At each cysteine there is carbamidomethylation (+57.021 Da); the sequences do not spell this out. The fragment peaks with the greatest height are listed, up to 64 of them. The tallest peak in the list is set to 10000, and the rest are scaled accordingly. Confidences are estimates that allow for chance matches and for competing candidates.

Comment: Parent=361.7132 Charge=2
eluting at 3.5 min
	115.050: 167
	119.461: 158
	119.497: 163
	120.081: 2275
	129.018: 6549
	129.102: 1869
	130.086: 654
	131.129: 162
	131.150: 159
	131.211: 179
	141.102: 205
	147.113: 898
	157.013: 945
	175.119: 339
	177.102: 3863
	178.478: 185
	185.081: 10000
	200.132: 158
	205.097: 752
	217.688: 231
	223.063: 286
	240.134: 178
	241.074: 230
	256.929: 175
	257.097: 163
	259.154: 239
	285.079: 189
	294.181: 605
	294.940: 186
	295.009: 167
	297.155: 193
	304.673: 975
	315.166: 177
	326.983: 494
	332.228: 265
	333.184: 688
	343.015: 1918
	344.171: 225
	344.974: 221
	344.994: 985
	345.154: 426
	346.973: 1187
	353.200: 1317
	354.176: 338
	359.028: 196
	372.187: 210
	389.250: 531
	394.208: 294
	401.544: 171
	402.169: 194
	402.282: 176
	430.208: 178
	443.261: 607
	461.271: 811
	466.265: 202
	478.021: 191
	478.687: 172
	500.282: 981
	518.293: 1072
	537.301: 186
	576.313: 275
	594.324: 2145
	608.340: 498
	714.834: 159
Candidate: KGAATFK, secure, 99%
Modified residues: none
Elemental formula: C33H55N9O9
Monoisotopic mass: 721.4123 Da
Mass error: -0.6 ppm
Matched intensity: 21%
Species: Phaffia rhodozyma
Order not shown by the fragments: A4-T5
Fragment assignments:
	115.050: 167 <unknown>
	119.461: 158 <unknown>
	119.497: 163 <unknown>
	120.081: 2275 <imm(F)>
	129.018: 6549 <unknown>
	129.102: 1869 <y1-18>
	130.086: 654 <y1-17>
	131.129: 162 <unknown>
	131.150: 159 <unknown>
	131.211: 179 <unknown>
	141.102: 205 <unknown>
	147.113: 898 <y1>
	157.013: 945 <unknown>
	175.119: 339 <unknown>
	177.102: 3863 <unknown>
	178.478: 185 <unknown>
	185.081: 10000 <unknown>
	200.132: 158 <unknown>
	205.097: 752 <unknown>
	217.688: 231 <unknown>
	223.063: 286 <unknown>
	240.134: 178 <b3-17>
	241.074: 230 <unknown>
	256.929: 175 <unknown>
	257.097: 163 <unknown>
	259.154: 239 <unknown>
	285.079: 189 <unknown>
	294.181: 605 <y2>
	294.940: 186 <unknown>
	295.009: 167 <unknown>
	297.155: 193 <unknown>
	304.673: 975 <unknown>
	315.166: 177 <unknown>
	326.983: 494 <unknown>
	332.228: 265 <unknown>
	333.184: 688 <unknown>
	343.015: 1918 <unknown>
	344.171: 225 <unknown>
	344.974: 221 <unknown>
	344.994: 985 <unknown>
	345.154: 426 <unknown>
	346.973: 1187 <unknown>
	353.200: 1317 <parent-17(2+)>
	354.176: 338 <unknown>
	359.028: 196 <unknown>
	372.187: 210 <unknown>
	389.250: 531 <unknown>
	394.208: 294 <unknown>
	401.544: 171 <unknown>
	402.169: 194 <unknown>
	402.282: 176 <unknown>
	430.208: 178 <unknown>
	443.261: 607 <unknown>
	461.271: 811 <unknown>
	466.265: 202 <y4>
	478.021: 191 <unknown>
	478.687: 172 <unknown>
	500.282: 981 <unknown>
	518.293: 1072 <unknown>
	537.301: 186 <y5>
	576.313: 275 <b6>
	594.324: 2145 <y6>
	608.340: 498 <unknown>
	714.834: 159 <unknown>

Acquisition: Species sampled: Phaffia rhodozyma. The study asks how the E3 ubiquitin ligase PTR1 regulates carotenoid, sterol and lipid metabolism in the astaxanthin-producing yeast Xanthophyllomyces dendrorhous. Ubiquitinated peptides from wild-type strain CBS 6938 cells were compared with those from a PTR1-disrupted mutant. Recorded for this sample: strain: CBS 6938; genotype: wild type; material: cells; time: 12 h culture; extract: K-ε-GG ubiquitin remnant peptide enrichment. Digestion of the proteins employed trypsin. Which instrument and fragmentation? Q Exactive HF-X and HCD.